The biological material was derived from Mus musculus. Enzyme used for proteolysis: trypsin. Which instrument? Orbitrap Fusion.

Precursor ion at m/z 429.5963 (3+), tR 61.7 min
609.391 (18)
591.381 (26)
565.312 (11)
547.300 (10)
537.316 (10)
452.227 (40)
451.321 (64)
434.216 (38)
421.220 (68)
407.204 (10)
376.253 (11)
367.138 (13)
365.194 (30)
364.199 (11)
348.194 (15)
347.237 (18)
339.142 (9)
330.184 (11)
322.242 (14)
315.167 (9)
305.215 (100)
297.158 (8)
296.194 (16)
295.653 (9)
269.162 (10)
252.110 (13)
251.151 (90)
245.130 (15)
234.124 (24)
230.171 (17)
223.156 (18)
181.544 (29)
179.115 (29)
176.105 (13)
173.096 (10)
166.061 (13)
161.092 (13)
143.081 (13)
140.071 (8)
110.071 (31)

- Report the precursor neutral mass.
  The calculation (m/z − 1.00728) × 3 returns 1285.767 Da.

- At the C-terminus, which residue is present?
  It is lysine (K).

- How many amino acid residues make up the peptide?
  A total of 9 residues.

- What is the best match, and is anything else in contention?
  LHNSLIGTK(tmtpro) - very strong

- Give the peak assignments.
  - 305.22: intact tag
- 251.15: b2+
- 451.32: y1+
- 452.23: b4+
- 434.22: b4-H2O+
- 110.07: Imm-H
- 365.19: b3+
- 591.38: y3-H2O+
- 223.16: a2+
- 609.39: y3+
- 296.19: y3-H2O++
- 252.11: int(HN)
- 565.31: b5+
- 537.32: a5+
- 547.30: b5-H2O+
- 315.17: int(NSL)
- 339.14: int(HNS)
- 297.16: int(NSL-H2O)

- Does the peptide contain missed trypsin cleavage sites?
  None.